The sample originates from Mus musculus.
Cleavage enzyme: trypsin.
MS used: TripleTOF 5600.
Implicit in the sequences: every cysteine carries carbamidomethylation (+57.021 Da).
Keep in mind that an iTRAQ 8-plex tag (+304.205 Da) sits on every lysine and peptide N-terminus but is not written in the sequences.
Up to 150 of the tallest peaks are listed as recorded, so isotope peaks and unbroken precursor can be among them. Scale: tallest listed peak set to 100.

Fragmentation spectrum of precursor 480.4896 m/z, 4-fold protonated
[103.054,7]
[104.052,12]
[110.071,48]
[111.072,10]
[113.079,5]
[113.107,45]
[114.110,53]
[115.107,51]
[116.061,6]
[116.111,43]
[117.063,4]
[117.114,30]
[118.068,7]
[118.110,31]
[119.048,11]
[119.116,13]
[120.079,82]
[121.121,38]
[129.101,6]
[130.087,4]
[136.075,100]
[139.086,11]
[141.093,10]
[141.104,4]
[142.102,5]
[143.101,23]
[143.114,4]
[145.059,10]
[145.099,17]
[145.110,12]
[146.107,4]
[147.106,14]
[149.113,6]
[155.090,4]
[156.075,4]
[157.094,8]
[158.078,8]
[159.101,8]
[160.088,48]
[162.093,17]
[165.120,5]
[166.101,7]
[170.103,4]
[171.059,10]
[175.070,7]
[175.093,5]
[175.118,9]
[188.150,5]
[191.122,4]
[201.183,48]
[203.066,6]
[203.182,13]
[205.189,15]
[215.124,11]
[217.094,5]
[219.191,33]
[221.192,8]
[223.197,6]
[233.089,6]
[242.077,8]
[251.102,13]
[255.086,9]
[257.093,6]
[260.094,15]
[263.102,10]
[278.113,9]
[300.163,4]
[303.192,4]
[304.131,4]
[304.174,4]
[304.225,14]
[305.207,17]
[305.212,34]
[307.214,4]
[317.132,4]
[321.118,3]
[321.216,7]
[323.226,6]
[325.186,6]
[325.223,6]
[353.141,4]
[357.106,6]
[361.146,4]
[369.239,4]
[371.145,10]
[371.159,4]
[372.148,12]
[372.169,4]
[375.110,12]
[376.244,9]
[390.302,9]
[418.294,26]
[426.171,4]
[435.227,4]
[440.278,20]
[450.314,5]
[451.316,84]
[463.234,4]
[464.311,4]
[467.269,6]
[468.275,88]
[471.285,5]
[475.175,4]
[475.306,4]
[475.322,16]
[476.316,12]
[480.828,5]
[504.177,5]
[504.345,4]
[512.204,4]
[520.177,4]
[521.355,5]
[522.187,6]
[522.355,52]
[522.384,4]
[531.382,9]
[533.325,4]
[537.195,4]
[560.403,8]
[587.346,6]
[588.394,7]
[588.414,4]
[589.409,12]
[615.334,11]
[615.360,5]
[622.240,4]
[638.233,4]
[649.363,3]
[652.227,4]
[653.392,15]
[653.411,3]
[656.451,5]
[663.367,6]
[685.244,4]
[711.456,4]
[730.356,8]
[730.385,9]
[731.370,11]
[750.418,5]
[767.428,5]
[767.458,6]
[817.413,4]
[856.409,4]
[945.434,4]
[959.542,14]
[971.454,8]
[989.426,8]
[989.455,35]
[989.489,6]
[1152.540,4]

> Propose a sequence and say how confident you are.
YFDSGDYNMAK, secure

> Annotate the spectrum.
104.05 imm M; 113.11 reporter; 114.11 reporter; 115.11 reporter; 116.11 reporter; 117.11 reporter; 118.11 reporter; 119.12 reporter; 121.12 reporter; 136.08 imm Y; 305.21 cleaved tag; 440.28 a1; 451.32 y1; 468.28 b1; 504.35 y2-18; 522.36 y2; 587.35 a2; 615.33 b2; 653.39 y3; 730.39 b3; 750.42 y4-17; 767.43 y4; 817.41 b4; 856.41 b5-18; 971.45 b6-18; 989.46 b6

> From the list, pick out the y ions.
y1, y2, y3 and y4.